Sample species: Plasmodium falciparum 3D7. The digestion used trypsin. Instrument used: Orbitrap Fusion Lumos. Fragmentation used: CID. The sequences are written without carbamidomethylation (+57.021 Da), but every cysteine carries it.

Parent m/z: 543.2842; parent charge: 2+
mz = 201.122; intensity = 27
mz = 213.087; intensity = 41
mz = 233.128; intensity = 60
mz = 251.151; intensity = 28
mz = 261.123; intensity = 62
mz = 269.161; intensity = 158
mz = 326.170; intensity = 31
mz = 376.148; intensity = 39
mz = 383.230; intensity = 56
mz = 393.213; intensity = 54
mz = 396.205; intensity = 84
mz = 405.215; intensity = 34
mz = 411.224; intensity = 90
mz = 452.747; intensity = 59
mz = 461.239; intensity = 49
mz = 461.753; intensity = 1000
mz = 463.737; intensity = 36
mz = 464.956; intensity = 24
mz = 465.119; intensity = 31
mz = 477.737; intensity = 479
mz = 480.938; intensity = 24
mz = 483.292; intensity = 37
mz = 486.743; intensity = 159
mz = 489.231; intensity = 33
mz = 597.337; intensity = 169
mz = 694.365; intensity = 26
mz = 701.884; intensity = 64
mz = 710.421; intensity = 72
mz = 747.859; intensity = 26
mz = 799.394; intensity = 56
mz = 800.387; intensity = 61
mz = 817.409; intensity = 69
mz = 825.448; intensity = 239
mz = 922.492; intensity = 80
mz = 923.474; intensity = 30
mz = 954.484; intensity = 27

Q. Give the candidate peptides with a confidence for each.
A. {"YPDINTIHI": "confident, 99%"}

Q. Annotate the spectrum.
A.
mz,ion
213.087,int(PD)
233.128,a2
251.151,y2-H2O
261.123,b2
269.161,y2
326.170,int(PDI)
376.148,b3
452.747,y8-H2O²⁺
461.239,a4
461.753,y8²⁺
477.737,b8²⁺
483.292,y4
489.231,b4
597.337,y5
710.421,y6
799.394,b7-H2O
800.387,b7-NH3
817.409,b7
825.448,y7
922.492,y8